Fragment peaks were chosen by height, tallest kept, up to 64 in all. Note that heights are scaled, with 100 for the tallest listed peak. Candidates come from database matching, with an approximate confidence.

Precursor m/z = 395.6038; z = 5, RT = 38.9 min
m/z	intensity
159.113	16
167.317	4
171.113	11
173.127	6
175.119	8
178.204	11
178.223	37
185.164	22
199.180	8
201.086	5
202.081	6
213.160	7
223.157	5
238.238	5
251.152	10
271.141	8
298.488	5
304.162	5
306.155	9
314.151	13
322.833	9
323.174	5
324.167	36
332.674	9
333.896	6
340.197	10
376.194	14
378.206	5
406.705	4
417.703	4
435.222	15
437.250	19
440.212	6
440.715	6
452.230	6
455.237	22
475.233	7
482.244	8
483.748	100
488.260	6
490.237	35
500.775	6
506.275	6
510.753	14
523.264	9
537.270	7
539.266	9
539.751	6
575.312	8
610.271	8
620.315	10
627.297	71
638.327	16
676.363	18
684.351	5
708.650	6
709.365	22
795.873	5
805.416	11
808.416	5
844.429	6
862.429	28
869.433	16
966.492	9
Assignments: y7++ 483.748 | y5 627.297 | int SVH 324.167 | y4 490.237 | int ISVH 437.250 | y6 869.433 | y6++ 435.222 | y3 376.194 | y5++ 314.151 | b2 171.113 | int HI 251.152 | int PK[+114.0429] 340.197 | y7+++ 322.833 | int SVH-H2O 306.155 | y8-H2O++ 539.266 | y7 966.492 | y5-NH3 610.271 | y1 175.119 | y7-NH3++ 475.233 | y8-NH3++ 539.751 | int SN 202.081 | int HI-CO 223.157 | int AE 201.086
Putative peptide: GISVHISNAEPK[+114.0429]HNSNR
How sure: 99%
Calculated monoisotopic mass: 1972.9827 Da; Matched intensity: 51%; Backbone bonds with an ion: 7 of 16; Species: Homo sapiens

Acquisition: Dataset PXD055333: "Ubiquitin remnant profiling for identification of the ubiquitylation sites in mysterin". Sample species: Homo sapiens. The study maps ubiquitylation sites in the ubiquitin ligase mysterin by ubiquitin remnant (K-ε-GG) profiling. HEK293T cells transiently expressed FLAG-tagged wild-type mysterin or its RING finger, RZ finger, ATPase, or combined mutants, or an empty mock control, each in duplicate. Enzyme used for proteolysis: trypsin. These are HCD spectra acquired on Orbitrap Fusion Lumos.